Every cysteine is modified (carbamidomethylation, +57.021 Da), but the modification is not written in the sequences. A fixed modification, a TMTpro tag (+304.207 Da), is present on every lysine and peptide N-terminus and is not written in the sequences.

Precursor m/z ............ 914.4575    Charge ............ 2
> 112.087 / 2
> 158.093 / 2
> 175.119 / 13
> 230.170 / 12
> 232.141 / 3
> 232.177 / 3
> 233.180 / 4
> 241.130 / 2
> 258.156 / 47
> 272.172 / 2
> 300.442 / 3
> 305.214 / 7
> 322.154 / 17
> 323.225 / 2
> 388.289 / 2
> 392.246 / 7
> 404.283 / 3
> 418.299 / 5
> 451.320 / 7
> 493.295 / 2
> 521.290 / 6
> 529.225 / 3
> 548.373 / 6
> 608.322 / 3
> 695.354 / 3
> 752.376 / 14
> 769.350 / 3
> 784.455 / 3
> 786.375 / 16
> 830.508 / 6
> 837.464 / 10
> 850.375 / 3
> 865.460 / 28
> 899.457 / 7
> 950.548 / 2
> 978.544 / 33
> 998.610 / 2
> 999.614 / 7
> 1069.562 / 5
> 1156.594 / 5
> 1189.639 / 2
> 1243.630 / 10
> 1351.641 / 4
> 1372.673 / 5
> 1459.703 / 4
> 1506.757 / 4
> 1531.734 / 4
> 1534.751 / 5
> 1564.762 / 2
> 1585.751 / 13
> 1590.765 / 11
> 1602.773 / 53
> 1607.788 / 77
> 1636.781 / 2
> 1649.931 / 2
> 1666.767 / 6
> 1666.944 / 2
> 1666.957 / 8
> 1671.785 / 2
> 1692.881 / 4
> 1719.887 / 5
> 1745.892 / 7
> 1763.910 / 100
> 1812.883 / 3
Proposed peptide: SESSGILPNTTDM(ox)R [99%]
Mods: oxidation on M13 | Molecular formula: C68[13C]7H127N19[15N]2O29S | Bonds covered: 10 of 13 | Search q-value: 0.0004 | Protein match: A-kinase anchor protein 1, mitochondrial (AKAP1, Q92667) | Species: Homo sapiens | Observed mass: 1826.900 Da
Fragment assignments: {"imm R-NH3": 112.087, "y1-NH3": 158.093, "y1": 175.119, "y2-CH4SO": 258.156, "whole tag": 305.214, "y2": 322.154, "b1": 392.246, "a2": 493.295, "b2": 521.290, "int. PNTTD": 529.225, "b3": 608.322, "b4": 695.354, "b5": 752.376, "y7-CH4SO": 786.375, "a6": 837.464, "y7": 850.375, "b6": 865.460, "y8-CH4SO": 899.457, "a7": 950.548, "b7": 978.544, "y10-CH4SO": 1069.562, "y11-CH4SO": 1156.594, "b9": 1189.639, "y12-CH4SO": 1243.630, "y13-CH4SO": 1372.673, "b12": 1506.757, "b13-NH3": 1636.781}

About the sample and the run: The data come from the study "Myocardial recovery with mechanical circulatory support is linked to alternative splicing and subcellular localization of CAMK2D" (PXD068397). The material is from Homo sapiens. The sample was digested using trypsin. Tandem mass spectra were obtained on Q Exactive HF-X. Peaks come from MaxQuant's processed lists, in which most multiply charged fragments are given as 1+.